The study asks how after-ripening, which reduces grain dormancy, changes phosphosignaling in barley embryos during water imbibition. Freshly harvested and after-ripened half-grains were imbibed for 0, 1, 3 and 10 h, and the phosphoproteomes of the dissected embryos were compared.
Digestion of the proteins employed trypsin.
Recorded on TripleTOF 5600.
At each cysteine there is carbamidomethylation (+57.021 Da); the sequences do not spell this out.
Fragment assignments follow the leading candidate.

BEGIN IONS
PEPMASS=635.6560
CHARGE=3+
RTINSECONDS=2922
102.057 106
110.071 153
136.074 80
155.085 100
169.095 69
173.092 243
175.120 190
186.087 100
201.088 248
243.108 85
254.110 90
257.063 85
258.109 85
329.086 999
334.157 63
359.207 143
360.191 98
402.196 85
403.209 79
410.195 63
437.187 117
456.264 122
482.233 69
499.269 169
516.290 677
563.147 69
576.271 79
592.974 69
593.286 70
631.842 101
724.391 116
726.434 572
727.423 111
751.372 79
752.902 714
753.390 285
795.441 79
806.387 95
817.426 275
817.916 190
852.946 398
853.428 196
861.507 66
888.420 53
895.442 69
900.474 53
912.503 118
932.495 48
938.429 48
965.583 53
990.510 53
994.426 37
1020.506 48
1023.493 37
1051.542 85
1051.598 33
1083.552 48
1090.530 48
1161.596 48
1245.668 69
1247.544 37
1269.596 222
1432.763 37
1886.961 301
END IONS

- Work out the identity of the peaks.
  175.120	y1
516.290	y4
726.434	y6
912.503	y7
631.842	y10(2+)
724.391	y12(2+)
752.902	y13(2+)
817.426	y14(2+)
852.946	y15(2+)
201.088	b2
499.269	y4-17
1051.598	y8-17
1245.668	y10-17
254.110	b3-18
173.092	a2
186.087	int(GQ)
243.108	int(GGQ)
258.109	int(AEG)
110.071	immonium H

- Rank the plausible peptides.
  EAAEGGQGHRWPLPPFR (0.99)

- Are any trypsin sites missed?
  The peptide has 1, after R10.

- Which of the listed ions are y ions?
  y1, y4, y6, y7, y10, y12, y13, y14 and y15.

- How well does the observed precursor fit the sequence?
  With a calculated m/z of 635.6553, the error comes to +1.1 ppm.